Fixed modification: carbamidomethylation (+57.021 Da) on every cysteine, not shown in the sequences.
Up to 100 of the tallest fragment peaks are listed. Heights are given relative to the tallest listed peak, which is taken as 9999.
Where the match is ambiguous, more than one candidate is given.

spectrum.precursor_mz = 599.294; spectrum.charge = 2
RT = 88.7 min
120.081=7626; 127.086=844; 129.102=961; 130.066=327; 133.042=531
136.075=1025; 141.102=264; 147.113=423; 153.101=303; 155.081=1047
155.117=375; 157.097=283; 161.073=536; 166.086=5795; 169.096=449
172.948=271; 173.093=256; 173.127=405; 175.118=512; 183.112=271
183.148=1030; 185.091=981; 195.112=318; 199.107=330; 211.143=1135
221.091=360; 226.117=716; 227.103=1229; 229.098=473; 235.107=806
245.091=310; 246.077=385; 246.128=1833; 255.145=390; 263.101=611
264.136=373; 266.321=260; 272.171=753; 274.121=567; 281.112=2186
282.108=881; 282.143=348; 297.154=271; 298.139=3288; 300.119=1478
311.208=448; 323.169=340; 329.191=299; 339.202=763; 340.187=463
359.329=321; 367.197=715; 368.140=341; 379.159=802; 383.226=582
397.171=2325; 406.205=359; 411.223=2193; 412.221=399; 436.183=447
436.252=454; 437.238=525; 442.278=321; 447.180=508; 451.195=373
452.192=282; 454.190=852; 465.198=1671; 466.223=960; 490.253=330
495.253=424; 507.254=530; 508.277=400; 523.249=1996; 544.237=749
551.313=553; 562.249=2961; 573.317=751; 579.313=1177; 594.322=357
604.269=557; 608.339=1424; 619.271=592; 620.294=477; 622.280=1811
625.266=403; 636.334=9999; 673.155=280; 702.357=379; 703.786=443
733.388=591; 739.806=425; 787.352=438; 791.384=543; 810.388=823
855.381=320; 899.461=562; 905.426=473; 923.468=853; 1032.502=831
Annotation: 636.334 b7; 120.081 imm(F); 166.086 y1; 298.139 internal PEA; 562.249 y5; 397.171 internal PPSD; 411.223 b4; 281.112 y2; 523.249 internal PEAPAG; 465.198 y4; 300.119 internal PSD; 608.339 a7; 227.103 internal PE; 579.313 b6; 211.143 b2; 155.081 internal GP; 183.148 a2; 185.091 internal PS; 282.108 internal PSD-18; 127.086 internal GP-28; 1032.502 b11; 544.237 y5-18; 226.117 internal PAG; 263.101 y2-18; 619.271 y6; 733.388 b8; 383.226 a4; 899.461 b10-18; 507.254 internal PAGPPS; 340.187 b3; 169.096 internal AP; 787.352 y8; 508.277 b5; 264.136 internal PPS-18; 282.143 internal PPS; 323.169 internal PAGP; 199.107 internal PE-28; 195.112 internal PP; 157.097 internal PS-28; 297.154 internal APAG; 141.102 internal AP-28
Shortlist: {"IPEAPAGPPSDF": 0.99}
Modified residues: none
Formula: C55H80N12O18
Theoretical neutral mass: 1196.5714 Da
Matched intensity: 66%
Backbone bonds with an ion: 9 of 11
Termini: one end was not made by the enzyme
Order taken from the database: I1-P2, P9-S10

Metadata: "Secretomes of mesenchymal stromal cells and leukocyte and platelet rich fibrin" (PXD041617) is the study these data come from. Sample origin: Homo sapiens. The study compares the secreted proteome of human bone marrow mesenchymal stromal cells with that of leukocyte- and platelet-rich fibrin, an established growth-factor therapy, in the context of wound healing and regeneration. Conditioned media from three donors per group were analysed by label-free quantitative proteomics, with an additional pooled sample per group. The sample: material: L-PRF conditioned medium; extract: conditioned medium, 3 kDa ultrafiltration. Digest: trypsin. Spectra from LTQ Orbitrap Elite, fragmentation method HCD.